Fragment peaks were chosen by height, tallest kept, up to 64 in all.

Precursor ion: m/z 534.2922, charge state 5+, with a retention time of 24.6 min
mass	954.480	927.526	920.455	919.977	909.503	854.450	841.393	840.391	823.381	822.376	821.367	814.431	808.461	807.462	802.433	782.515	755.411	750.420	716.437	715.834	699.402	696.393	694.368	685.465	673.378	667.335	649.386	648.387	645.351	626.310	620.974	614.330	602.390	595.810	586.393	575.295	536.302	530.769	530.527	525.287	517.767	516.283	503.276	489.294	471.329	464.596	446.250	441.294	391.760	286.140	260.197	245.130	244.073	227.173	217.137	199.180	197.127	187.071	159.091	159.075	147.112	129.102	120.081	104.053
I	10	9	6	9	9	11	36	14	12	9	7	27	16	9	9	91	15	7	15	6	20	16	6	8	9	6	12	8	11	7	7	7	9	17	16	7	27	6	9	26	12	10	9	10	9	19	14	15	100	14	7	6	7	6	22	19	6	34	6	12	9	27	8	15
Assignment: MLESKGVKTHLVADVDDINIDVKK
Match confidence: very likely, 90%
Not ruled out: none
Modified residues: none
Explained intensity: 17%
Bond coverage: 7 of 23
Protein's organism: Akkermansia muciniphila
Precursor neutral mass: 2666.425 Da
Assigned peaks: 147.112 y1, 489.294 y4, 602.390 y5, 716.437 y6, 245.130 b2, 755.411 b14(2+), 919.977 b17(2+), 129.102 y1-18, 699.402 y6-17, 927.526 y8-17, 217.137 a2, 104.053 Imm-M

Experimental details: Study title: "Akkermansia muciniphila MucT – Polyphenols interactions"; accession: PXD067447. Species: Akkermansia muciniphila ATCC BAA-835. Sample details: strain: MucT (ATCC BAA-835); material: cells; medium: basal medium; treatment: vehicle control; time: 12 h. Digestion of the proteins employed trypsin. MS instrument: Orbitrap Exploris 480 | fragmentation: HCD.